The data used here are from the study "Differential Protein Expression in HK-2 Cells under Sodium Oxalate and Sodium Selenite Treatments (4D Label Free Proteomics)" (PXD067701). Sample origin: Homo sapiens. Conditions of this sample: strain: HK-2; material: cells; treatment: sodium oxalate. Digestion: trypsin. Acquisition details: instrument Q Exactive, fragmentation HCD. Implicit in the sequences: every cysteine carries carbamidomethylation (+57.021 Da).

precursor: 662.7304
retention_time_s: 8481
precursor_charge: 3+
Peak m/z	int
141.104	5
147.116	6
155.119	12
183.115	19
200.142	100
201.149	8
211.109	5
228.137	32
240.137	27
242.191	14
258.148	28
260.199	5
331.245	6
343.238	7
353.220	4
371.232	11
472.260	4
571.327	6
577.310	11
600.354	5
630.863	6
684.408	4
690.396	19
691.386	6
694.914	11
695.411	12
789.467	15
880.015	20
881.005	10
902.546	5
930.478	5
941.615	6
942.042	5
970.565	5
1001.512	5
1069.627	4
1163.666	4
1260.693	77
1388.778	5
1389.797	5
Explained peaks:
y1: 147.116
y2: 260.199
y5: 577.310
y6: 690.396
y7: 789.467
y8: 902.546
y11: 1163.666
y12++: 630.863
y13++: 694.914
y17++: 880.015
b2: 228.137
y2-H2O: 242.191
b2-NH3: 211.109
a2: 200.142
int. LGS-H2O: 240.137
int. LGS: 258.148
int. LGSL: 371.232
int. PGGFL: 472.260
y13++ M+1: 695.411
Suggested sequence: NLGSLLKPGGFLVIMDALK
Estimated confidence: firm
Molecular formula: C92H156N22O24S; Protein match: Nicotinamide N-methyltransferase (NNMT, P40261); Protein positions: 182-200; Protein's organism: Homo sapiens; Residues whose order the peaks leave open: N1-L2, G3-L6, G9-F11, M15-A17